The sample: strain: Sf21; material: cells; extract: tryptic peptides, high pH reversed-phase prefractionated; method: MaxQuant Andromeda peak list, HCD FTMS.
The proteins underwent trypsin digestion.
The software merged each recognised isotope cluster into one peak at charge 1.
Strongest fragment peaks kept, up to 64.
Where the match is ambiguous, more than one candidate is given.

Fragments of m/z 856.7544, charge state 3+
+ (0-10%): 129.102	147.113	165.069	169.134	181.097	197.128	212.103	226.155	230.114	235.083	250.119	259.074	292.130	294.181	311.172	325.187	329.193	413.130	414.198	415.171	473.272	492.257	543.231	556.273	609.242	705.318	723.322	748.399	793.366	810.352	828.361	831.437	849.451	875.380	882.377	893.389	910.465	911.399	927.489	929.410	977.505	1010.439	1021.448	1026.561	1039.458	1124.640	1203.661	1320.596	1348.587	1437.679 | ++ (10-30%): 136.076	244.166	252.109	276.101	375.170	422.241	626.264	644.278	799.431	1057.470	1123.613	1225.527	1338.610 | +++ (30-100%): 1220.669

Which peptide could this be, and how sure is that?
NHYQTPSTQYQPPVQPTQTQPK (high, 99%)

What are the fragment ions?
y11 1220.669, Y immonium 136.076, y7 799.431, b5 644.278, y2 244.166, b2 252.109, int. QPPV 422.241, b9 1057.470, b5-18 626.264, y10 1123.613, b9-18 1039.458, b4 543.231, b3 415.171, int. YQ 292.130, b8-18 911.399, b11 1348.587, int. PVQ 325.187, int. QT 230.114, int. QT-18 212.103, int. PTQTQ 556.273, int. PV-28 169.134, int. PPV 294.181, int. PSTQYQ 705.318, y8-17 910.465, y2-18 226.155, y1-18 129.102, b2-17 235.083, b7 828.361, int. QTPS 414.198, y1 147.113, a11 1320.596, y8 927.489, b12^2 723.322, b7-18 810.352, b8 929.410, int. PV 197.128, y4 473.272, y9 1026.561

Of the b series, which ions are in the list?
b2, b3, b4, b5, b7, b8, b9, b11 and b12.

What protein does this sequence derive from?
LIM zinc-binding domain-containing Nebulette isoform X1 (LOC118279653, A0A9R0E569, Spodoptera frugiperda), residues 176 to 197; number of other genes with the same peptide: 1.